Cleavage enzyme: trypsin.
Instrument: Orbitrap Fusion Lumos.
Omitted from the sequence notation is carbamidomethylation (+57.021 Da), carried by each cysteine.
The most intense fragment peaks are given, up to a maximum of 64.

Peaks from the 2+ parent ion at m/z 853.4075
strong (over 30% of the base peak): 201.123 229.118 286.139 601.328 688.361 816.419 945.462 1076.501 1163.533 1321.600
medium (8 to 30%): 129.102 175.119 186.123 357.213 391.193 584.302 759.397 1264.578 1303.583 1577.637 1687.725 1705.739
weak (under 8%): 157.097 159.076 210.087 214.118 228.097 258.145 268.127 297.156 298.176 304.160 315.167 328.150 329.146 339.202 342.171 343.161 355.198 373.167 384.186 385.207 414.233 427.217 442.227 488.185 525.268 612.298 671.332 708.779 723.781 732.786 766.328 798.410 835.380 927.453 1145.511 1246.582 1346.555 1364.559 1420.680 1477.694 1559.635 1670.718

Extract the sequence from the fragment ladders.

Charge 2+ and m/z 853.4075 put the neutral mass of the precursor at 1704.800 Da.

The y series goes from the C-terminus, and its starting value is water plus a proton (19.018):
y1 175.119: +156.101 = R
y2 304.160: +129.041 = E
y3 391.193: +87.033 = S
y5 601.328: +210.135 = tentatively L/I + P, order unknown
y6 688.361: +87.033 = S
y7 759.397: +71.036 = A
y8 816.419: +57.022 = G
y9 945.462: +129.043 = E
y10 1076.501: +131.039 = M
y11 1163.533: +87.032 = S
y12 1264.578: +101.045 = T
y13 1321.600: +57.022 = G
y14 1420.680: +99.080 = V
y15 1477.694: +57.014 = G
Whole peptide (MH+) minus the last y ion: 228.11 = tentatively D + L/I, or E + V, order unknown

The b ions, taken from the N-terminus, build up from a proton (1.007):
b2 229.118: +228.111 = tentatively D + L/I, or E + V, or M + P, order unknown
b3 286.139: +57.021 = G
b4 385.207: +99.068 = V
b5 442.227: +57.020 = G

Together the steps give [228.111]GVGTSMEGAS[210.135]SER, with each open stretch written as its mass.

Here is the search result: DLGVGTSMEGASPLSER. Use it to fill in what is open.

- DL: calculated 228.111, observed 228.111
- PL: calculated 210.137, observed 210.135
Total: 1704.799 Da calculated, 1704.800 Da from the precursor.

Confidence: almost certain, 99%
Annotated peaks: 129.102 GV-CO internal, 157.097 GV internal, 159.076 GT internal, 175.119 y1, 201.123 a2, 214.118 GVG internal, 229.118 b2, 258.145 a3, 268.127 b3-H2O, 286.139 b3, 298.176 SPL internal, 304.160 y2, 315.167 GVGT internal, 357.213 a4, 385.207 b4, 391.193 y3, 414.233 a5, 427.217 PLSE internal, 442.227 b5, 525.268 b6-H2O, 584.302 y5-NH3, 601.328 y5, 612.298 b7-H2O, 671.332 y6-NH3, 688.361 y6, 759.397 y7, 798.410 y8-H2O, 816.419 y8, 927.453 y9-H2O, 945.462 y9, 1076.501 y10, 1163.533 y11, 1264.578 y12, 1303.583 y13-H2O, 1321.600 y13, 1420.680 y14, 1477.694 y15